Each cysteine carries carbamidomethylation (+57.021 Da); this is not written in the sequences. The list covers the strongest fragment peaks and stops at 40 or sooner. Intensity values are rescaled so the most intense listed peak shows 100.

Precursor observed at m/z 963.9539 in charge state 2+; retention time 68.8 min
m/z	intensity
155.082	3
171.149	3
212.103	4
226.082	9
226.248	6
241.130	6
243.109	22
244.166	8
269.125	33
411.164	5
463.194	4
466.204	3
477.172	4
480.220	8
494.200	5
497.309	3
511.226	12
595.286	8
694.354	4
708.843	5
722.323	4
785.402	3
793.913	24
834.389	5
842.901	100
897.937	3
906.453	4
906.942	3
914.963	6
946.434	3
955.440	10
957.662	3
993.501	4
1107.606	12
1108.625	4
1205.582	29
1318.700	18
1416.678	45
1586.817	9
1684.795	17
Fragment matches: 244.166 -> y2; 411.164 -> y3; 595.286 -> y5; 694.354 -> y6; 993.501 -> y9; 1205.582 -> y11; 1416.678 -> y13; 708.843 -> y13++; 1684.795 -> y16; 842.901 -> y16++; 243.109 -> b2; 511.226 -> b5; 722.323 -> b7; 497.309 -> y5-H3PO4; 1107.606 -> y11-H3PO4; 1318.700 -> y13-H3PO4; 1586.817 -> y16-H3PO4; 793.913 -> y16-H3PO4++; 834.389 -> y16-NH3++; 226.082 -> b2-NH3; 494.200 -> b5-NH3; 914.963 -> prec-H3PO4++; 955.440 -> prec-NH3++; 155.082 -> internal PG; 212.103 -> internal NP; 269.125 -> internal PGN; 480.220 -> internal PGNPN
First choice: NQPGNPNPDAEVVALS[+79.9663]PK, probability 99%
Modifications: phosphorylation on S16; Precursor mass error: +2.5 ppm; Backbone bonds with an ion: 8 of 17; Neutral mass: 1925.893 Da; Residues the ladder does not order: N1-Q2, P3-N5, P6-N7, P8-D9, A10-V12, A14-L15, P17-K18

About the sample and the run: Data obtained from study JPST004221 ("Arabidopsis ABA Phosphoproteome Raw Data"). The sample was prepared from Arabidopsis thaliana. Sample conditions: strain: Col-0; genotype: wild type; material: shoot; treatment: abscisic acid (ABA); dose: 50 µM; time: 90 min; extract: phosphopeptide enrichment (HAMMOC). enzyme=trypsin. Fragmentation by HCD; spectra measured on Q Exactive.